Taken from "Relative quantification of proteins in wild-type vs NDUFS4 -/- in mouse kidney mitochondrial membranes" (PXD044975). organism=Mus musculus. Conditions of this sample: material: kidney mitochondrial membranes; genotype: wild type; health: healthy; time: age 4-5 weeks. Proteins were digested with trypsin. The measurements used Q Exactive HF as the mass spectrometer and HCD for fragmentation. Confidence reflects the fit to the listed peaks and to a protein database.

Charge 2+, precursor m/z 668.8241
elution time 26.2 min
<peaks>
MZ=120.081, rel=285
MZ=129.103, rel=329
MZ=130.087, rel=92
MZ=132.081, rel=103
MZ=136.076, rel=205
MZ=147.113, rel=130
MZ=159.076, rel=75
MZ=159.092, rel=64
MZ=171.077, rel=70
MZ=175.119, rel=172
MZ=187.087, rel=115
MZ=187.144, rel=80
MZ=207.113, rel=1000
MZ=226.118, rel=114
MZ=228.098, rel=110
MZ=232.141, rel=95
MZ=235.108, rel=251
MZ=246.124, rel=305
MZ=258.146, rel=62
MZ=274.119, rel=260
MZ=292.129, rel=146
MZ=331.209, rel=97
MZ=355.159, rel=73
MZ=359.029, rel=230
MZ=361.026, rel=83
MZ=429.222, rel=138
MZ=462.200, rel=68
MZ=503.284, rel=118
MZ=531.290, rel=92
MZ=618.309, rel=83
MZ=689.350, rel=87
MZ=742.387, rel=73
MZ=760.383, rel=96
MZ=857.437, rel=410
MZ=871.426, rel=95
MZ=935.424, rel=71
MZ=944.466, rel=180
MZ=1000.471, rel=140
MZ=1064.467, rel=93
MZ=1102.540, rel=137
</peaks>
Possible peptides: {"SFGTSPAADNIEK": "99%"}
Modifications: none
Mass error: +2.2 ppm
Explained intensity: 63%
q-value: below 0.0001
Source protein: OCIA domain-containing protein 1 (Ociad1, Q9CRD0)
Position in protein: 143-155
Measured neutral mass: 1335.634 Da
Residues whose order the peaks leave open: S1-F2, N10-E12
Annotation: 120.08 is Imm-F | 129.10 is y1-H2O+ | 130.09 is y1-NH3+ | 147.11 is y1+ | 159.08 is int GT | 207.11 is a2+ | 235.11 is b2+ | 258.15 is y2-H2O+ | 274.12 is b3-H2O+ | 292.13 is b3+ | 355.16 is int PAAD | 429.22 is y8++ | 462.20 is b5-H2O+ | 503.28 is y4+ | 618.31 is y5+ | 689.35 is y6+ | 760.38 is y7+ | 857.44 is y8+ | 944.47 is y9+ | 1102.54 is y11+